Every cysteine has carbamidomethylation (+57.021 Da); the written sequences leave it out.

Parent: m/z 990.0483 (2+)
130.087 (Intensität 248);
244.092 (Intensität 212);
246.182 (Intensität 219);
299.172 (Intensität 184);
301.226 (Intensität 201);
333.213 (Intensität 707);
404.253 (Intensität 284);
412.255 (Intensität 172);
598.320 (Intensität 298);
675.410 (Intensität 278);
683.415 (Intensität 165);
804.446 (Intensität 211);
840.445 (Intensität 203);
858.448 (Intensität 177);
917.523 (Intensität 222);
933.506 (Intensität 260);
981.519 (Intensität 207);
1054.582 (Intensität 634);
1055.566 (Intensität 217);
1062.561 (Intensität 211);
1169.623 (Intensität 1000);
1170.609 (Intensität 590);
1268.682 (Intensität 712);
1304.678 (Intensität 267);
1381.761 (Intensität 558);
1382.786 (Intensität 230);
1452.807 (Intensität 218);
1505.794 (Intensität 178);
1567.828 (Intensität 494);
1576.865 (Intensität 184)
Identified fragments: 130.087 is y1-NH3, 244.092 is QD internal, 246.182 is y2, 299.172 is GLQ internal, 333.213 is y3, 404.253 is y4, 412.255 is b4, 598.320 is b6, 675.410 is y7, 804.446 is y8, 858.448 is b17-H2O^2+, 917.523 is y9, 933.506 is y18^2+, 981.519 is parent-NH3^2+, 1054.582 is y10, 1062.561 is b10, 1169.623 is y11, 1268.682 is y12, 1304.678 is b12, 1381.761 is y13, 1452.807 is y14, 1567.828 is y15
Match: LGLQDALVDHIEATVASVK
Reliability: firm, 98%
Other possibilities: -
Elemental formula: C87H147N23O29
Mass error: +4.3 ppm
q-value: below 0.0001
From protein: Tellurite resistance TerB family protein (BruAb1_0886, Q57DN3)
Position in protein: 216-234
Species: Brucella abortus
Observed mass: 1978.082 Da
Residues whose order the peaks leave open: G2-Q4, A13-V15, V18-K19

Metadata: Sample: Brucella abortus. Experimental condition: strain: 104-M; material: cells. Protease: trypsin. Instrument | Q Exactive.